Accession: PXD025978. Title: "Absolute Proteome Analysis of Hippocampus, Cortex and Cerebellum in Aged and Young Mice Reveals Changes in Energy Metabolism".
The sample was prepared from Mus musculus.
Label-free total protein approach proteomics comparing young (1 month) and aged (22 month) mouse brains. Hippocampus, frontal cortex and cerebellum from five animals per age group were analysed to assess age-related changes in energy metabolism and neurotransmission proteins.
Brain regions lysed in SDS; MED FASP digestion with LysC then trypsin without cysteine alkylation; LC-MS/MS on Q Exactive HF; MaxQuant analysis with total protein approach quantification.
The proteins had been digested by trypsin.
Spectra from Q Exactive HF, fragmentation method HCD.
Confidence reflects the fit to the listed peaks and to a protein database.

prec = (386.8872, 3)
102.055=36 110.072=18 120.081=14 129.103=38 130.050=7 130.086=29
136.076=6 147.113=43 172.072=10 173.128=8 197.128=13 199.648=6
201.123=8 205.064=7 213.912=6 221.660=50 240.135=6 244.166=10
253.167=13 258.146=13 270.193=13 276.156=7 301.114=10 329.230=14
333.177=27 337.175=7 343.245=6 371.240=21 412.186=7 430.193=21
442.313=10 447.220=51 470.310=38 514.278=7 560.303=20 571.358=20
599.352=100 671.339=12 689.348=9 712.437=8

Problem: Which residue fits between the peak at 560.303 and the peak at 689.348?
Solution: The distance between the peaks is 129.045, which fits the residue mass of glutamate (E), 129.043.

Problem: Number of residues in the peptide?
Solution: Peptide length = 10 residues.

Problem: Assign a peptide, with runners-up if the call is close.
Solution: IRTVEINGEK - 99%

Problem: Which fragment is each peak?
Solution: {"147.11": "y1+", "276.16": "y2+", "333.18": "y3+", "447.22": "y4+", "560.30": "y5+", "689.35": "y6+", "270.19": "b2+", "371.24": "b3+", "470.31": "b4+", "599.35": "b5+", "712.44": "b6+", "129.10": "y1-H2O+", "130.09": "y1-NH3+", "258.15": "y2-H2O+", "430.19": "y4-NH3+", "671.34": "y6-H2O+", "514.28": "y9-H2O++", "253.17": "b2-NH3+", "343.25": "a3+", "442.31": "a4+", "571.36": "a5+", "172.07": "int(NG)", "173.13": "int(TV-CO)", "201.12": "int(TV)", "301.11": "int(NGE)", "102.06": "Imm-E"}